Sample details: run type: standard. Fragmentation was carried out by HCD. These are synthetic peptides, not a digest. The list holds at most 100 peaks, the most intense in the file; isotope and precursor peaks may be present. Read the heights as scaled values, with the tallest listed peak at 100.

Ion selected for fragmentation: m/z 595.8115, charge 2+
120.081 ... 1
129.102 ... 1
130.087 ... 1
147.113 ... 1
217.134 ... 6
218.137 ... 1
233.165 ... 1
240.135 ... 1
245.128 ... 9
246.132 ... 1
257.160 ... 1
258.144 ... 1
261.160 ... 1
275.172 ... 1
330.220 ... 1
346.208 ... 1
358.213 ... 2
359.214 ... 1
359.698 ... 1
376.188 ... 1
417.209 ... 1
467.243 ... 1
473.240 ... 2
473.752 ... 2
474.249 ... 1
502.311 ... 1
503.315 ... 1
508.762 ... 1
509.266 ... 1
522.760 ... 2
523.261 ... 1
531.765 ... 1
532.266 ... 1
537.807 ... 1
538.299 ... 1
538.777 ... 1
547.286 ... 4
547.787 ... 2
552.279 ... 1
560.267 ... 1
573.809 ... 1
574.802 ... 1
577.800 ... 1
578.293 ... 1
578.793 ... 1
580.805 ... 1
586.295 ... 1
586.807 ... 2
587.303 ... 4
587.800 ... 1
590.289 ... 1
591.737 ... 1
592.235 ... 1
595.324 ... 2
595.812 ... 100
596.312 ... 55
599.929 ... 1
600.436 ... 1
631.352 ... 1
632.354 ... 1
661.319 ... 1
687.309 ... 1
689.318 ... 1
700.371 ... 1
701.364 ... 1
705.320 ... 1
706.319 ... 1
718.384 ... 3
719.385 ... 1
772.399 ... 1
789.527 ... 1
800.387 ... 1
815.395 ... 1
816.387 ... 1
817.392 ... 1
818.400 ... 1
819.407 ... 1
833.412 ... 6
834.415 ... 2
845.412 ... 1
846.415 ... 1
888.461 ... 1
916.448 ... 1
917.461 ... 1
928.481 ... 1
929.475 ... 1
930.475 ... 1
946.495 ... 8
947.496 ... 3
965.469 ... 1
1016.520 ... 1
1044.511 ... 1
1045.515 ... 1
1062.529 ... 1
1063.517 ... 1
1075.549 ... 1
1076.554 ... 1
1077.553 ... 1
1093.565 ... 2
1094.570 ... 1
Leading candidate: PFIDSERAQK
Probability: 0.99
Other possibilities: none
Modifications: none; Molecular formula: C52H83N15O17; Precursor mass error: -0.6 ppm; Matched intensity: 96%; Precursor neutral mass: 1189.608 Da; Residues whose order the peaks leave open: none
Assignments:
  595.81 p++
  596.31 p++ 13C
  245.13 b2
  946.50 y8
  217.13 a2
  833.41 y7
  547.29 y9++
  587.30 p-NH3++
  718.38 y6
  947.50 y8 13C
  586.81 p-H2O++
  1093.57 y9
  473.24 b4
  547.79 y9++ 13C
  473.75 y8++
  358.21 b3
  522.76 b9++
  834.42 y7 13C
  1044.51 b9
  587.80 p-NH3++ 13C
  147.11 y1
  1094.57 y9 13C
  474.25 y8++ 13C
  523.26 b9++ 13C
  502.31 y4
  719.39 y6 13C
  246.13 b2 13C
  1045.52 b9 13C
  631.35 y5
  218.14 a2 13C
  929.48 y8-NH3
  129.10 y1-H2O
  916.45 b8
  816.39 y7-NH3
  845.41 b7
  130.09 y1-NH3
  815.40 y7-H2O
  928.48 y8-H2O
  346.21 y3
  689.32 b6
  233.17 FI-CO internal
  359.21 b3 13C
  275.17 y2
  120.08 imm F
  560.27 b5
  258.14 y2-NH3
  701.36 y6-NH3
  930.48 y8-NH3 13C
  632.35 y5 13C
  700.37 y6-H2O
  503.32 y4 13C
  376.19 FID internal
  359.70 y6++
  257.16 y2-H2O
  817.39 y7-NH3 13C
  1075.55 y9-H2O
  538.78 y9-NH3++
  261.16 FI internal
  846.42 b7 13C
  888.46 a8
  1016.52 a9
  661.32 a6
  330.22 a3
  417.21 y7++